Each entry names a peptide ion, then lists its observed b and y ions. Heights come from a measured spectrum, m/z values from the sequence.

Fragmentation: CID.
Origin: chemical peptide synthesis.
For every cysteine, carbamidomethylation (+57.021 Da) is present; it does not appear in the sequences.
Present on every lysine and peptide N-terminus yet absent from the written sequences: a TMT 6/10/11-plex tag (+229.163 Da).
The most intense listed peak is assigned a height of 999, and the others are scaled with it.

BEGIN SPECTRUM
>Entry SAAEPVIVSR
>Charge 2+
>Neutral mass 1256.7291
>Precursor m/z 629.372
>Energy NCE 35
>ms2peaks
262.151; 30 y(2),
287.190; 20 y(5)++,
317.202; 160 b(1),
361.219; 40 y(3),
388.239; 150 b(2),
459.276; 190 b(3),
474.303; 30 y(4),
588.319; 999 b(4),
670.425; 929 y(6),
685.372; 30 b(5),
784.440; 460 b(6),
799.467; 150 y(7),
870.504; 230 y(8),
897.524; 370 b(7),
941.541; 240 y(9),
996.593; 170 b(8),
1083.625; 150 b(9)
END SPECTRUM

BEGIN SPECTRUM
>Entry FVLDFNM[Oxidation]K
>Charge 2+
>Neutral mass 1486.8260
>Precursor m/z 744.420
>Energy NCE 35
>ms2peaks
376.276; 80 y(1),
377.239; 210 b(1),
476.307; 270 b(2),
523.311; 20 y(2),
589.391; 210 b(3),
637.354; 60 y(3),
704.418; 999 b(4),
784.422; 519 y(4),
851.486; 80 b(5),
899.449; 190 y(5),
965.529; 90 b(6),
1012.534; 210 y(6),
1111.602; 140 y(7),
1112.565; 50 b(7)
END SPECTRUM

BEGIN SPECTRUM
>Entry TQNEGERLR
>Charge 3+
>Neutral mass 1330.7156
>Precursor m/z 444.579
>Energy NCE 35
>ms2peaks
175.119; 150 y(1),
222.656; 180 y(3)++,
287.177; 40 y(4)++,
288.203; 110 y(2),
315.688; 999 y(5)++,
331.218; 130 b(1),
380.209; 50 y(6)++,
437.230; 40 y(7)++,
459.276; 160 b(2),
501.260; 60 y(8)++,
522.767; 380 b(7)++,
573.347; 200 y(4),
579.309; 220 b(8)++,
630.368; 40 y(5),
702.362; 290 b(4),
759.411; 20 y(6),
888.426; 60 b(6),
1001.512; 10 y(8)
END SPECTRUM